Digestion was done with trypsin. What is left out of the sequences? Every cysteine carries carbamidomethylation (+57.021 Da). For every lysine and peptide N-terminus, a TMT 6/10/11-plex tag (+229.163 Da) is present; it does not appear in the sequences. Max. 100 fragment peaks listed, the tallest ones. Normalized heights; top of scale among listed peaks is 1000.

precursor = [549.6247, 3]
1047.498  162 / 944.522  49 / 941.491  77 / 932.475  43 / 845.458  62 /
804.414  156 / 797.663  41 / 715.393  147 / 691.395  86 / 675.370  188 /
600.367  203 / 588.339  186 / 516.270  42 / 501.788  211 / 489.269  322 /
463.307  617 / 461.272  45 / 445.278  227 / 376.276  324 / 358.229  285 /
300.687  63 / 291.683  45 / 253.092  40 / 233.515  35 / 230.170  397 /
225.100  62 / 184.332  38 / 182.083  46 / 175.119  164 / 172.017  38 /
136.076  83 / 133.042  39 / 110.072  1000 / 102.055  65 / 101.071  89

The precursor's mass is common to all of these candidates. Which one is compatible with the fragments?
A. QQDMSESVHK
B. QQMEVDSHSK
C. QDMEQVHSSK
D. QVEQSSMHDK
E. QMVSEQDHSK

Candidate E, QMVSEQDHSK. Ion matches (b and y): 2 for A, 6 for B, 3 for C, 2 for D and 12 for E.

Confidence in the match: 0.99
What each peak is: immonium H at 110.072, y2 at 463.307, tag ion at 230.170, y1 at 376.276, b2 at 489.269, b1 at 358.229, y3 at 600.367, b4 at 675.370, b3 at 588.339, b7 at 1047.498, b5 at 804.414, y4 at 715.393, immonium Q at 101.071, immonium E at 102.055, y3^2 at 300.687, int. HS at 225.100, a2 at 461.272, y3-18^2 at 291.683, b6 at 932.475, int. DH at 253.092